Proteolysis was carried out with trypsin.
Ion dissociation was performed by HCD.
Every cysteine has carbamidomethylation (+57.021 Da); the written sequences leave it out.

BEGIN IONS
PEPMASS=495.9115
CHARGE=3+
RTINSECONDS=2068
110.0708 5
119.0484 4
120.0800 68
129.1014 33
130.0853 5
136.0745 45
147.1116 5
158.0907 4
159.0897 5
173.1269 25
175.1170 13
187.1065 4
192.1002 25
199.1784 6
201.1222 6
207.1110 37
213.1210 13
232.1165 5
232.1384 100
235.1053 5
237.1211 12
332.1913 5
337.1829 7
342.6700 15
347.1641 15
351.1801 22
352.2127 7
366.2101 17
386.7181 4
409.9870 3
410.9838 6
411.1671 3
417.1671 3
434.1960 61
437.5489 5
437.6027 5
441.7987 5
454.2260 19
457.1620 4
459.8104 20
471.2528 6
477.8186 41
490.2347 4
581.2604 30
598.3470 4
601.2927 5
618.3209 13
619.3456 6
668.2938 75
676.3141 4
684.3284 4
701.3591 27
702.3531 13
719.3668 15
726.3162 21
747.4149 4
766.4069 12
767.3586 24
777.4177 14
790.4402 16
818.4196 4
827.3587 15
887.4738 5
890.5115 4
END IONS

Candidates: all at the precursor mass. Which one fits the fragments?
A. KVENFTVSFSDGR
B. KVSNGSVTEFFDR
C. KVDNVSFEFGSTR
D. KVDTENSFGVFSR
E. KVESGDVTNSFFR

Candidate A. Matched b and y ions per candidate: 10 for A, 1 for B, 1 for C, 1 for D and 1 for E.

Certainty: 0.99
Labelled peaks: 232.1384 [y2+], 668.2938 [y6+], 120.0800 [immonium F], 434.1960 [y4+], 207.1110 [int(SF-CO)], 581.2604 [y5+], 701.3591 [b6-H2O+], 173.1269 [int(TV-CO)], 767.3586 [y7+], 351.1801 [b6-H2O++], 454.2260 [b4-NH3+], 719.3668 [b6+], 347.1641 [y3+], 175.1170 [y1+], 618.3209 [b5+], 471.2528 [b4+], 201.1222 [int(TV)], 601.2927 [b5-NH3+], 235.1053 [int(SF)], 158.0907 [y1-NH3+], 187.1065 [int(VS)], 490.2347 [p-NH3+++], 417.1671 [y4-NH3+]